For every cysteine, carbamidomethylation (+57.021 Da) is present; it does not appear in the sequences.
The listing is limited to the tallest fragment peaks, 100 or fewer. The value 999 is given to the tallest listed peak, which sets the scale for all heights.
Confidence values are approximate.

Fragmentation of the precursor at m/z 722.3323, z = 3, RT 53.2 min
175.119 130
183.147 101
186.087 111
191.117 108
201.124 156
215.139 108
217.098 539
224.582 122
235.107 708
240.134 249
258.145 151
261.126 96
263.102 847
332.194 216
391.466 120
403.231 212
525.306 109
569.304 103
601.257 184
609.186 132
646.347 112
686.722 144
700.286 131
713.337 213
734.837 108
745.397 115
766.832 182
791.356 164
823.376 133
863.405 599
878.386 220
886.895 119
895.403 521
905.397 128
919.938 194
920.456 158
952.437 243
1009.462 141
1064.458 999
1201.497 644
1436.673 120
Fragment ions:
y3	332.194
y4	403.231
y8	791.356
y9	878.386
y11	1064.458
y12	1201.497
y12++	601.257
y15++	766.832
y16++	823.376
y18++	895.403
y20++	1009.462
b2	263.102
y2-NH3	258.145
y15-CH4SO++	734.837
y18-CH4SO++	863.405
y18-NH3++	886.895
a2	235.107
int. GQ	186.087
int. SL	201.124
int. LM(+15.99)	261.126
Plausible peptides:
- FDLGSLM(+15.99)ALHGESGSDEAGQK, high, 99%
Modifications: oxidation on M7
Molecular formula: C90H141N25O35S
Calculated mass: 2163.9743 Da
Precursor mass error: +0.4 ppm
Backbone bonds with an ion: 11 of 20
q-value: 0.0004
Protein match: Small ribosomal subunit protein eS1 (RPS1, A0A8S8ZXF1)
Species: Sordaria macrospora
Measured neutral mass: 2163.975 Da
Residues whose order the peaks leave open: G4-S5, M7-L9, G11-E12, G14-E17, G19-K21

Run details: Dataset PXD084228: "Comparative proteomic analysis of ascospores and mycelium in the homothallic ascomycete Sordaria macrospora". Organism: Sordaria macrospora. The sample was digested using trypsin. The measurements used Q Exactive HF as the mass spectrometer and HCD for fragmentation.